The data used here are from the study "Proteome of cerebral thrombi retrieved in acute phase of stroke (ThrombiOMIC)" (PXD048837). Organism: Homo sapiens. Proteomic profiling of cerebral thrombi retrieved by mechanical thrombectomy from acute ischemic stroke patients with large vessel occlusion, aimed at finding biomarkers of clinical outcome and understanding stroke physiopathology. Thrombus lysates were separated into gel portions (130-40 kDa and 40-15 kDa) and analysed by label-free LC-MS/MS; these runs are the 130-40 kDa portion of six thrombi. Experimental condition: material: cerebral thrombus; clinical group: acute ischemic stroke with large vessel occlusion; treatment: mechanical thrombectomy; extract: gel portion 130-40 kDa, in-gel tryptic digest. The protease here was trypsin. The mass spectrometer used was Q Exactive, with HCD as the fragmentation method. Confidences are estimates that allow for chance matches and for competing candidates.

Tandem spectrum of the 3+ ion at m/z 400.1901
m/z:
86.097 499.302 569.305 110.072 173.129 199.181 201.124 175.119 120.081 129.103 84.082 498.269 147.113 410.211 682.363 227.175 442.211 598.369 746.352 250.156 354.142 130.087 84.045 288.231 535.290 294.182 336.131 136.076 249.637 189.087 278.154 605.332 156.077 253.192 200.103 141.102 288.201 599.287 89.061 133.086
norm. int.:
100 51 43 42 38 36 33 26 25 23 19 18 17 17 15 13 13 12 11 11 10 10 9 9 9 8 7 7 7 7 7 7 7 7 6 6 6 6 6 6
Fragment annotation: {"84.045": "imm(E-H2O)", "84.082": "imm(K-NH3)", "110.072": "imm(H)", "120.081": "imm(F)", "129.103": "y1-H2O", "130.087": "y1-NH3", "147.113": "y1", "294.182": "y2", "410.211": "y7-CH4SO²⁺", "442.211": "y7²⁺", "535.290": "y5-CH4SO", "599.287": "y5", "746.352": "y6"}
Possible peptides:
1. VSEHFSAM[Oxidation]FK: 0.99
Calculated monoisotopic mass: 1197.5488 Da; Precursor mass error: -0.3 ppm; Share of listed intensity explained: 29%; Protein's organism: Homo sapiens; Neutral mass: 1197.548 Da; Residues whose order the peaks leave open: V1-E3, S6-M8